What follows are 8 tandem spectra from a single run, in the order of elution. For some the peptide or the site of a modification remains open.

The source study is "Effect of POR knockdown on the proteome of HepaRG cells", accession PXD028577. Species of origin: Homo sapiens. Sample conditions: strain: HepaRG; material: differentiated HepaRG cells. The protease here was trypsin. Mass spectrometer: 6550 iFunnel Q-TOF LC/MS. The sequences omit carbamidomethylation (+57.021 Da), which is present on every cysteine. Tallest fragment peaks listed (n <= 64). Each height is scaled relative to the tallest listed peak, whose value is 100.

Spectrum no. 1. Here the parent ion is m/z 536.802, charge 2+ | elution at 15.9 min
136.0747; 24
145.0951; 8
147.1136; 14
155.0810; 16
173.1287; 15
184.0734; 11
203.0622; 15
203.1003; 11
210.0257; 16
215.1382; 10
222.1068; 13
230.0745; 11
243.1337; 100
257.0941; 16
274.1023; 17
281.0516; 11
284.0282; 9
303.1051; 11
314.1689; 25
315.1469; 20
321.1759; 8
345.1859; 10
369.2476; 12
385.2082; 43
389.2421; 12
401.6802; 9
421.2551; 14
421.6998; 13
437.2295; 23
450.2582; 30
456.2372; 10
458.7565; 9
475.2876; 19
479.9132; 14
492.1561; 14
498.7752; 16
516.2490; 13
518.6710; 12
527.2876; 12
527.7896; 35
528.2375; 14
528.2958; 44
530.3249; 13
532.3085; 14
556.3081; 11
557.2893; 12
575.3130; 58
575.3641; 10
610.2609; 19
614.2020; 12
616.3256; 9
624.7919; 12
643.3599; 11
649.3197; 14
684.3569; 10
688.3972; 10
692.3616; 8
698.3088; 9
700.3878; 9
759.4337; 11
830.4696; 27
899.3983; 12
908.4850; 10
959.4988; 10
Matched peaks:
y1 147.1136
a2 215.1382
b2 243.1337
b3 314.1689
b4 385.2082
parent-H2O^2+ 527.7896
parent-NH3^2+ 528.2958
y5 575.3130
b7 684.3569
y6 688.3972
y7 759.4337
y8 830.4696
b9-H2O 908.4850
y9 959.4988
Top candidate: LEAALGEAK(carb)K (high, 85%); alternatively LEAALGEAKK(carb) (very low, 5%)
Same sequence; the site is what is uncertain.
Modified residues: carbamylation on K9
Chemical formula: C46H81N13O16
Observed mass: 1071.589 Da
Order taken from the database: G6-E7, A8-K9

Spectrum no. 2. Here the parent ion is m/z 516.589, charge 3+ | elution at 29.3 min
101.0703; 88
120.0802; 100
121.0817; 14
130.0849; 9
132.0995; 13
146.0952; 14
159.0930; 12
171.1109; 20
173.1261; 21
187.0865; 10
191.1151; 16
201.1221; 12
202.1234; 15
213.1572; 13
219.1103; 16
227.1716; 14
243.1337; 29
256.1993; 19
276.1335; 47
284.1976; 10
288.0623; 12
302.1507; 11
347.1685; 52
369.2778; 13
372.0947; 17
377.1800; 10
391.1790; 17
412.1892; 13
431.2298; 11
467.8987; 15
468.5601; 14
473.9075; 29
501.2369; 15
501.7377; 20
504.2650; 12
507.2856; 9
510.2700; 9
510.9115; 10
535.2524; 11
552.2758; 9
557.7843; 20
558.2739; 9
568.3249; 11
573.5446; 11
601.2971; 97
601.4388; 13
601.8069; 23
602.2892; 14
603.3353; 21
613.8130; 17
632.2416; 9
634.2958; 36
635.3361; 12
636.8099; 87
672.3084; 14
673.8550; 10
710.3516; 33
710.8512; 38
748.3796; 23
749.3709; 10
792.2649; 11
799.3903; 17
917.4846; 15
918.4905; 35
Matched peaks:
a2 101.0703
imm. F 120.0802
imm. F M+1 121.0817
y1 132.0995
int SL-CO 173.1261
int AF-CO 191.1151
int SL 201.1221
int AF 219.1103
int EL 243.1337
b3 276.1335
b4 347.1685
int AFAS 377.1800
y8^2+ 501.2369
parent-NH3^3+ 510.9115
y4 535.2524
y9^2+ 557.7843
y10^2+ 601.2971
y11^2+ 636.8099
y5 672.3084
y12^2+ 710.3516
y12^2+ M+1 710.8512
Top candidate: GAFASLSELHCDKL (very high, 99%)
Modified residues: only the fixed ones
Chemical formula: C67H106N18O22S
Observed mass: 1546.745 Da
Order taken from the database: G1-A2, S7-L9, C11-K13

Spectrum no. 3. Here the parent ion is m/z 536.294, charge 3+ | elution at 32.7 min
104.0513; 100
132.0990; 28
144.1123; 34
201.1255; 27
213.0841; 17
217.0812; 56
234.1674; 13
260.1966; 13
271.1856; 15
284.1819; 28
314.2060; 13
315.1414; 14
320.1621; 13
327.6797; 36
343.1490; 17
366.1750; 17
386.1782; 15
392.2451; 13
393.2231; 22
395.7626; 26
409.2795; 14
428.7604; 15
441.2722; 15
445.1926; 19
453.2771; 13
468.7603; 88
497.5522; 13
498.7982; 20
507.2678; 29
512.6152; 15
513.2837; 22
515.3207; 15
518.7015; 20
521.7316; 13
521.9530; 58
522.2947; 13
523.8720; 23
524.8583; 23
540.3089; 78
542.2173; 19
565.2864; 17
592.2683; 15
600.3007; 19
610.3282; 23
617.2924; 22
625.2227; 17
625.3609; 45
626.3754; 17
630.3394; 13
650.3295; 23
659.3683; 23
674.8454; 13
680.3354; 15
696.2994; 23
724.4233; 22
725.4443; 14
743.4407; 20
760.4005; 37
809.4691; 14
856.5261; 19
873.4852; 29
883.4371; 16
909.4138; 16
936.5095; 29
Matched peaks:
imm. M 104.0513
y2 260.1966
int DLH 366.1750
b4 453.2771
y8^2+ 468.7603
b5-H2O 522.2947
b5 540.3089
y5 625.3609
y6 724.4233
b8 883.4371
y8 936.5095
Top candidate: (carb)-APKISMPDVDLHLK (very low, 35%)
Observed mass: 1605.860 Da

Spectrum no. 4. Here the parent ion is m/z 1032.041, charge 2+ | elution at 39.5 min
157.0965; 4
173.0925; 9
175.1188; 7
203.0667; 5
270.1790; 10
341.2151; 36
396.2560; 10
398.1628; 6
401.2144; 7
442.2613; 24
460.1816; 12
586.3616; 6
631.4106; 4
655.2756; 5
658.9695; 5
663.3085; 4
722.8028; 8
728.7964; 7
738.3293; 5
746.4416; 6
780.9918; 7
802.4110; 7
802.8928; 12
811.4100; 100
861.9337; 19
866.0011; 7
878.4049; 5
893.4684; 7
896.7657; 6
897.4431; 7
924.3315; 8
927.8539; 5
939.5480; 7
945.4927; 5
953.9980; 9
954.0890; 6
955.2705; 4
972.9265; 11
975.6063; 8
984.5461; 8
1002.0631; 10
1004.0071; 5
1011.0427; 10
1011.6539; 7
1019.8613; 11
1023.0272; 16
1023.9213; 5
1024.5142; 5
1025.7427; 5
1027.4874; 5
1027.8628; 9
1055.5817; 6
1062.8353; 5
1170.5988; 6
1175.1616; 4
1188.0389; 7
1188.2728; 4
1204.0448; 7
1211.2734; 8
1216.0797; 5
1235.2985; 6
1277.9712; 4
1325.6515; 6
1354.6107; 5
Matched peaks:
b1 157.0965
int AT 173.0925
y1 175.1188
b2 270.1790
b3 341.2151
b4 442.2613
y5 586.3616
y15-H2O^2+ 802.4110
y15-NH3^2+ 802.8928
y15^2+ 811.4100
y16^2+ 861.9337
b8 893.4684
y17^2+ 897.4431
y18-NH3^2+ 945.4927
y18^2+ 953.9980
y9 984.5461
parent-H2O^2+ 1023.0272
y10 1055.5817
y11 1170.5988
Top candidate: (carb)-ILATPPQEDAPSVDIANIR (high, 90%)
Modified residues: carbamylation on the N-terminus
Chemical formula: C89H147N25O31
Observed mass: 2062.067 Da
Order taken from the database: P5-E8, P11-D14, I15-I18

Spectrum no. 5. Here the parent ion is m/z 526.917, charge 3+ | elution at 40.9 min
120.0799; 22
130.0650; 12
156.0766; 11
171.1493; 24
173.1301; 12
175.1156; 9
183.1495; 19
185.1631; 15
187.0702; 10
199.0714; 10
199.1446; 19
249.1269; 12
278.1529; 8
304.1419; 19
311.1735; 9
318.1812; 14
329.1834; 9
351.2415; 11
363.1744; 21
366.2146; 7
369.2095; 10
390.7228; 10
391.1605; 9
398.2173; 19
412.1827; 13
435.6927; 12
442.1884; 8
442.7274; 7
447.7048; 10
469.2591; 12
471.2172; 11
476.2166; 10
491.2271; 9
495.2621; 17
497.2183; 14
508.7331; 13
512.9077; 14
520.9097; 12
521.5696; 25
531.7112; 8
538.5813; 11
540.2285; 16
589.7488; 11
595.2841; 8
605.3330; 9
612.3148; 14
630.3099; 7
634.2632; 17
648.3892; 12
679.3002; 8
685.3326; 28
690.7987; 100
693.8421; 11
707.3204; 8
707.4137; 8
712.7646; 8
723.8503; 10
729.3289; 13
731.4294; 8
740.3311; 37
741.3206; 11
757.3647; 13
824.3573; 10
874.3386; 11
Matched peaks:
imm. F 120.0799
a2 171.1493
y1 175.1156
b2 199.1446
int VAAS 329.1834
b4-H2O 351.2415
y3 469.2591
parent-H2O^3+ 520.9097
y9-NH3^2+ 531.7112
y9^2+ 540.2285
y11^2+ 634.2632
y5 685.3326
y12^2+ 690.7987
y13^2+ 740.3311
Top candidate: VVIGMDVAASEFFR, carrying a potassium ion in place of a proton (+37.956 Da) at an undetermined site (high, 90%)
Observed mass: 1577.729 Da

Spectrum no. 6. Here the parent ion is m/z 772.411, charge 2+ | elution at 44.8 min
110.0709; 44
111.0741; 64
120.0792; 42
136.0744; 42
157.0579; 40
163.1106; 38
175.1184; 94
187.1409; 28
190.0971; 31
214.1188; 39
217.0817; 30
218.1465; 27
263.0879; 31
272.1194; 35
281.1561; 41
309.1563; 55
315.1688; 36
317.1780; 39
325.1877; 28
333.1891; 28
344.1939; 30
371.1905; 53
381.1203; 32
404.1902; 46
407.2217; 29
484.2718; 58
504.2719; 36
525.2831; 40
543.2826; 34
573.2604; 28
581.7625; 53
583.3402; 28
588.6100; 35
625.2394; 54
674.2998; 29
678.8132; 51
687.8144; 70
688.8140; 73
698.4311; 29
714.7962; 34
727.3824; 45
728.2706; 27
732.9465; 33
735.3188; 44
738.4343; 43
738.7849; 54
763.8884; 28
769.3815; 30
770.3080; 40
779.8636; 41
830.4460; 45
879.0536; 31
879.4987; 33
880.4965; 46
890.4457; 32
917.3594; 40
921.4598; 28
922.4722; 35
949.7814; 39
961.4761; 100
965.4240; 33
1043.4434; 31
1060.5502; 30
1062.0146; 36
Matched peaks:
imm. H 110.0709
imm. Y 136.0744
y1 175.1184
b2 272.1194
b3 371.1905
b4 484.2718
b5 583.3402
y7 727.3824
parent-NH3^2+ 763.8884
y8 890.4457
y9 961.4761
y10 1060.5502
Top candidate: (carb)-DIVLVAYSALGSHR (low, 60%)
Observed mass: 1542.807 Da

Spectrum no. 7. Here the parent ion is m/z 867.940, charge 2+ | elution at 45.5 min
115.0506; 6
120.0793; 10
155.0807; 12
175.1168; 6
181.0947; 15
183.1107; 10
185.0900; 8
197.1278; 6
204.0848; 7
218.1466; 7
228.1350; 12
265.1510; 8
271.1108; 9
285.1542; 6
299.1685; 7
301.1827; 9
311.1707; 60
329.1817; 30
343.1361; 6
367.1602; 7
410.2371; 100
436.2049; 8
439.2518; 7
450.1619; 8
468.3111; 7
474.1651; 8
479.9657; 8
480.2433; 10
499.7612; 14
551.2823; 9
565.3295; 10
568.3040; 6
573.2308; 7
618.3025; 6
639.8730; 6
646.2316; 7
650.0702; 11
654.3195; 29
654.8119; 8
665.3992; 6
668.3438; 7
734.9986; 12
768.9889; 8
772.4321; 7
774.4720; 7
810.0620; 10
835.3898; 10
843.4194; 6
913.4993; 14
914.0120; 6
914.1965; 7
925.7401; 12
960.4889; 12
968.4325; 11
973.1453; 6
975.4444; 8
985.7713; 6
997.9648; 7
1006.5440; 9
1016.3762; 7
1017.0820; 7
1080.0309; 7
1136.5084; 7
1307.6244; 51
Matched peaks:
b1 115.0506
imm. F 120.0793
int VP 197.1278
y2 218.1466
b2 228.1350
a3 301.1827
b3-H2O 311.1707
b3 329.1817
b4-H2O 410.2371
int VPEL 439.2518
y4 480.2433
y11^2+ 654.3195
y8 968.4325
y11 1307.6244
Top candidate: (carb)-ALTVPELTQQMFDAK (high, 85%)
Modified residues: carbamylation on the N-terminus
Chemical formula: C76H123N19O25S
Observed mass: 1733.865 Da
Order taken from the database: P5-L7, T8-M11, F12-D13, A14-K15

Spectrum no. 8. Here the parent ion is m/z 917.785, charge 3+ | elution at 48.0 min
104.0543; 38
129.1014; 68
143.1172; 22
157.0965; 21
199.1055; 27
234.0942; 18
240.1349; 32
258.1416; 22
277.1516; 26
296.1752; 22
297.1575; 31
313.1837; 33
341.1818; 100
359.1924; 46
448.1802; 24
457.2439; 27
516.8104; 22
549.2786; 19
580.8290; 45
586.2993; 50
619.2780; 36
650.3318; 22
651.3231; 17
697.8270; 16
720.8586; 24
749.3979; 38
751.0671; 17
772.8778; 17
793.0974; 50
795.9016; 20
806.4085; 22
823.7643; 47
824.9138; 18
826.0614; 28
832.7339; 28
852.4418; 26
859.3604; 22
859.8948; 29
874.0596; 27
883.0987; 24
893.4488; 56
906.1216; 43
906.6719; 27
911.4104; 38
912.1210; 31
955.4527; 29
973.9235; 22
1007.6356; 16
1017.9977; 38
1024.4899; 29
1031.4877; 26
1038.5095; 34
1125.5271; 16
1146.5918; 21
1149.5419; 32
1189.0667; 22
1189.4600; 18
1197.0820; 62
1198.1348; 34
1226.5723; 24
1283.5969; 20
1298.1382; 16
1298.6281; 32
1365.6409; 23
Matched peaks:
imm. M 104.0543
a1 129.1014
b1 157.0965
b2-H2O 240.1349
b2 258.1416
b3-H2O 341.1818
b3 359.1924
y4 549.2786
y5 650.3318
y6 749.3979
y7 806.4085
y8 893.4488
parent-NH3^3+ 912.1210
y9 1024.4899
y10 1125.5271
y22^2+ 1197.0820
y12 1283.5969
y24^2+ 1298.1382
y13-NH3 1365.6409
Top candidate: (carb)-LTTPTYGDLNHLVSATMSGVTTCLR (low, 40%)
Observed mass: 2750.333 Da